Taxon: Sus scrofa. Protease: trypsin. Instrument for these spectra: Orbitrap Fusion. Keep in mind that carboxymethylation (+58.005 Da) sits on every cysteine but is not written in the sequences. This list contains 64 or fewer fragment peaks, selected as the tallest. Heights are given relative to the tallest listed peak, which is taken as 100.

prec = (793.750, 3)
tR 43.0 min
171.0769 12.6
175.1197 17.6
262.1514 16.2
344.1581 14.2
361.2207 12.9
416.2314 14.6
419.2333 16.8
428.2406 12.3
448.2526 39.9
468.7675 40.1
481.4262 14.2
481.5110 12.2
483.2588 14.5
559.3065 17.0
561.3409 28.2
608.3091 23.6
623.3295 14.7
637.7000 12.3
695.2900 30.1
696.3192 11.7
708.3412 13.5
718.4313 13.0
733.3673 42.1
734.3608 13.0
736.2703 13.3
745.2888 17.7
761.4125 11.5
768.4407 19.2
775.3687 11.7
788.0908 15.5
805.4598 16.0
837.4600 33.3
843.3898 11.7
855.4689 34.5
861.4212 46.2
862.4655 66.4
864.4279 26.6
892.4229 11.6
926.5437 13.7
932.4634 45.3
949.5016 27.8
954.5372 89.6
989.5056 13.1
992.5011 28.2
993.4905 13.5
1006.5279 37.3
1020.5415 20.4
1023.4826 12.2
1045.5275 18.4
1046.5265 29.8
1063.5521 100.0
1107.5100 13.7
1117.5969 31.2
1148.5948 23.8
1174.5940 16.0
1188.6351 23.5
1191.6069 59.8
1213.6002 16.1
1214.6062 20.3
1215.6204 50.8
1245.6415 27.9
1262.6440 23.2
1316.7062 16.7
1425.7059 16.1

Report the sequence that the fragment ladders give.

A precursor at m/z 793.750 with charge 3+ means a neutral mass of 2378.228 Da.

y series, C-terminal end first, starting from the mass of water plus a proton (19.018):
y1 175.1197: +156.1019 = R
y2 262.1514: +87.0317 = S
y3 361.2207: +99.0693 = V
y4 448.2526: +87.0319 = S
y5 561.3409: +113.0883 = L/I
y6 718.4313: +157.0904 = R(+0.98)
y7 805.4598: +87.0285 = S
y8 862.4655: +57.0057 = G
y9 949.5016: +87.0361 = S
y10 1006.5279: +57.0263 = G
y11 1063.5521: +57.0242 = G
y ion 1191.6069: +128.0548 = a gap that fits Q, or A + G (order open)
y ion 1262.6440: +71.0371 = A
y ion 1425.7059: +163.0619 = Y
Step from the last y ion to MH+: 953.53 = an unread stretch

b ladder (N-terminus first), start = proton (1.007):
b ion 768.4407: +767.4334 = an unread stretch
b ion 855.4689: +87.0282 = S
b ion 954.5372: +99.0683 = V
b ion 1117.5969: +163.0597 = Y
b ion 1188.6351: +71.0382 = A
b ion 1245.6415: +57.0064 = G

Given the precursor mass, the b ion at 1245.6415 and the y ion at 1063.5521 break bonds that are 71.05 apart: A

These singly charged ions give only part of the sequence: {767.4334}SVYAGAGGSGSR[+0.9840]LSVSR. Mass does not tell L from I, so L stands for either.

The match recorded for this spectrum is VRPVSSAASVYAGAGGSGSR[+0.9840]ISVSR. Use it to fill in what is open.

VRPVSSAA accounts for the 767.4334 gap (calc. 767.429).
Its calculated mass is 2378.230 Da, and the precursor gives 2378.228.

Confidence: 90%
Fragment assignments: 1063.5521 (y11); 954.5372 (b10); 862.4655 (y8); 1191.6069 (y13); 932.4634 (y9-NH3); 468.7675 (b10-H2O++); 448.2526 (y4); 1006.5279 (y10); 855.4689 (b9); 837.4600 (b9-H2O); 1117.5969 (b11); 1046.5265 (y11-NH3); 561.3409 (y5); 1245.6415 (b13); 949.5016 (y9); 1188.6351 (b12); 1262.6440 (y14); 768.4407 (b8); 1045.5275 (y11-H2O); 175.1197 (y1); 559.3065 (b11++); 419.2333 (b9-H2O++); 1316.7062 (b14); 262.1514 (y2); 1425.7059 (y15); 1174.5940 (y13-NH3); 805.4598 (y7); 788.0908 (prec-NH3+++); 623.3295 (b13++); 926.5437 (a10); 989.5056 (y10-NH3); 718.4313 (y6); 361.2207 (y3); 428.2406 (b9++)